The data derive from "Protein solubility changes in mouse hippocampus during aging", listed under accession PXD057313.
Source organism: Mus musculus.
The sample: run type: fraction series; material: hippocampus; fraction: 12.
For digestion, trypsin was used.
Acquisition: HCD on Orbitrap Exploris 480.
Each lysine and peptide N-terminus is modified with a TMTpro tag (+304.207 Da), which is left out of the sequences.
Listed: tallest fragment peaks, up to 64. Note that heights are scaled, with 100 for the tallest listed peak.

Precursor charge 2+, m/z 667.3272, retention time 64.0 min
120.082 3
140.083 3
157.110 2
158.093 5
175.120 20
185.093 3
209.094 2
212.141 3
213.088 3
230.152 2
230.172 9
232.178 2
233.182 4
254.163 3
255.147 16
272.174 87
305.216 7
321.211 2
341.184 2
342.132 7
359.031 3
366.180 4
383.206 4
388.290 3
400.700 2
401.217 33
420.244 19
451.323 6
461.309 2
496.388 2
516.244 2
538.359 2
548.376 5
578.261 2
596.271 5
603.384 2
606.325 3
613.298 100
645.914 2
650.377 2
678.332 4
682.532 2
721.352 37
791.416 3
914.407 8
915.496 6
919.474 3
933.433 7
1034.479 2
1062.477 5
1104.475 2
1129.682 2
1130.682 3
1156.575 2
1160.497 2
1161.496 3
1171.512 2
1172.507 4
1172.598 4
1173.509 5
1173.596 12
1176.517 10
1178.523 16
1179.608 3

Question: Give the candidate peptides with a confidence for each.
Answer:
1. DWDPDEPR 99%

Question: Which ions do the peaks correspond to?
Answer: [(613.298, "y5"), (272.174, "y2"), (721.352, "b3"), (401.217, "y3"), (175.120, "y1"), (420.244, "b1"), (255.147, "y2-NH3"), (914.407, "y7"), (933.433, "b5"), (305.216, "intact tag"), (342.132, "internal PDE"), (158.093, "y1-NH3"), (596.271, "y5-NH3"), (1062.477, "b6"), (383.206, "y3-H2O"), (213.088, "internal DP"), (185.093, "internal DP-CO"), (254.163, "y2-H2O"), (606.325, "b2"), (1034.479, "a6"), (157.110, "y1-H2O"), (516.244, "y4")]
Another precursor seems to contribute: DEEIQQLR (2+), giving b3 678.332, b4 791.416, y7 915.496, b5 919.474